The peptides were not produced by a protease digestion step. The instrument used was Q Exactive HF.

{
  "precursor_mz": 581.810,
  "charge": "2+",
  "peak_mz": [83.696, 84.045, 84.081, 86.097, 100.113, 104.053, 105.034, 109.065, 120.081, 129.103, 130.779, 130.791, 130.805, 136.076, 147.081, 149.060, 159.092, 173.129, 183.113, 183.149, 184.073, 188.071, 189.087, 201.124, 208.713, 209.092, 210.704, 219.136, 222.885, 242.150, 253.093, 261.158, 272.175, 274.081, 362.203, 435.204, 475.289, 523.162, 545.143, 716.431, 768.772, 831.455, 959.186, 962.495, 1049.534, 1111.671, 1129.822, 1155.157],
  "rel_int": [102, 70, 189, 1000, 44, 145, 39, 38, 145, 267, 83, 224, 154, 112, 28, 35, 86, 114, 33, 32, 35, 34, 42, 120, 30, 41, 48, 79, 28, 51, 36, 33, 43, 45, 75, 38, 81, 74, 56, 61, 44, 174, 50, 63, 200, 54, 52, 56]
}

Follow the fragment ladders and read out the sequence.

The uncharged mass of the precursor at m/z 581.810 (2+) is 1161.605 Da.

The y-ion series, read from the C-terminus, with a start of 19.018 (water plus a proton):
y2 261.158: +242.140 = a gap, perhaps E + L/I, or K + N
y3 362.203: +101.045 = T
y4 475.289: +113.086 = L/I
y6 716.431: +241.142 = a gap, perhaps L/I + Q
y7 831.455: +115.024 = D
y8 962.495: +131.040 = M
y9 1049.534: +87.039 = S
MH+ minus the last y ion: 113.08 = L/I

Putting the steps together: LSMD<241.142>LT<242.140>. This is not a full sequence. L is written for L/I.

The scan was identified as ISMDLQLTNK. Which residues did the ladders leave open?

241.142: LQ, 241.143 by calculation
242.140: NK, 242.138 by calculation
The whole peptide comes to 1161.606 Da, against 1161.605 measured.

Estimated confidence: almost certain
Assignments:
84.045: imm(Q-NH3)
84.081: imm(K-NH3)
86.097: imm(L/I)
104.053: imm(M)
129.103: y1-H2O
173.129: a2
183.113: b2-H2O
201.124: b2
242.150: internal LQ
261.158: y2
362.203: y3
475.289: y4
716.431: y6
831.455: y7
962.495: y8
1049.534: y9